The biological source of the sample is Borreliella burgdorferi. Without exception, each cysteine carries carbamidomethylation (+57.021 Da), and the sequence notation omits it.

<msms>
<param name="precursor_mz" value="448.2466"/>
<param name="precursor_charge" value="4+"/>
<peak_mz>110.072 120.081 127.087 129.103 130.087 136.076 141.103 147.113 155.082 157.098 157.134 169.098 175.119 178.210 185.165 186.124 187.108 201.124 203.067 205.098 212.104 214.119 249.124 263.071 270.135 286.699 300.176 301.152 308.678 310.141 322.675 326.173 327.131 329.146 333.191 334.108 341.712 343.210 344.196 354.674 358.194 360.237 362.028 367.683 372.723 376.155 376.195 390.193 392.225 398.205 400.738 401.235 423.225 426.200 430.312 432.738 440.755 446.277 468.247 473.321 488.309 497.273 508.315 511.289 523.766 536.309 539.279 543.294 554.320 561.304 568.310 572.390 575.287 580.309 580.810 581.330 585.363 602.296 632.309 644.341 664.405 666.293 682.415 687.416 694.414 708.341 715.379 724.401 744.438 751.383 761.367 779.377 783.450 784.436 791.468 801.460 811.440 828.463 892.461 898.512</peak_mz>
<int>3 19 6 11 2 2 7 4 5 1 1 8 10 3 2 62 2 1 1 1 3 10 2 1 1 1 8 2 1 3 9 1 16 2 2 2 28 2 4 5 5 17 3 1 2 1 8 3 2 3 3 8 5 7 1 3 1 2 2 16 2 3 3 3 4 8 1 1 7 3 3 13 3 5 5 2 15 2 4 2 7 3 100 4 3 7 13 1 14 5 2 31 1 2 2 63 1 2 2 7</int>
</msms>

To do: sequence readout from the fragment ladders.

With m/z 448.2466 and charge 4+, the precursor has a neutral mass of 1788.957 Da.

Starting from water plus a proton (19.018), the y series reads from the C-terminus:
y1 175.119: +156.101 = R
y3 360.237: +185.118 = a mass that would fit G + K
y4 473.321: +113.084 = L/I
y5 572.390: +99.069 = V
y6 687.416: +115.026 = D
y7 744.438: +57.022 = G
y8 801.460: +57.022 = G
y9 898.512: +97.052 = P
From: last y ion; to: whole peptide (MH+); difference: 891.45 = a gap that this step does not resolve

From a start of one proton (1.007), the b ions read from the N-terminal end:
b2 205.098: +204.091 = a mass that would fit F + G
b3 333.191: +128.093 = K
b4 446.277: +113.086 = L/I
b5 561.304: +115.027 = D
b6 708.341: +147.037 = M(+15.99)
b7 779.377: +71.036 = A
b8 892.461: +113.084 = L/I

The steps fix (204.091 Da)KLDM(+15.99)ALPGGDVL(185.118 Da)R, where a mass stands for residues that they leave open. Read L as L or I.

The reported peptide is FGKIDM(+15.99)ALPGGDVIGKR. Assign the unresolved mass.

FG weighs 204.090, for the gap of 204.091.
GK weighs 185.116, for the gap of 185.118.
Total: 1788.956 Da calculated, 1788.957 Da from the precursor.

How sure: 99%
Fragment matches: y1 (175.12); y3 (360.24); y4 (473.32); y5 (572.39); y5^2+ (286.70); y6 (687.42); y7 (744.44); y7^2+ (372.72); y8 (801.46); y8^2+ (401.24); y9 (898.51); y9^3+ (300.18); b2 (205.10); b3 (333.19); b4 (446.28); b5 (561.30); b6 (708.34); b6^2+ (354.67); b7 (779.38); b7^2+ (390.19); b8 (892.46); y3-NH3 (343.21); y8-H2O (783.45); y8-NH3 (784.44); y8-H2O^2+ (392.23); y9-H2O^2+ (440.76); b5-H2O (543.29); b6-CH4SO (644.34); b7-CH4SO (715.38); b7-H2O (761.37); b8-CH4SO (828.46); a7 (751.38); int PGG (212.10); int PGGD (327.13); int GGDV (329.15); int DM(+15.99)A (334.11); int IDM(+15.99) (376.16); int PGGDV (426.20); int PGGDVI (539.28); F immonium (120.08)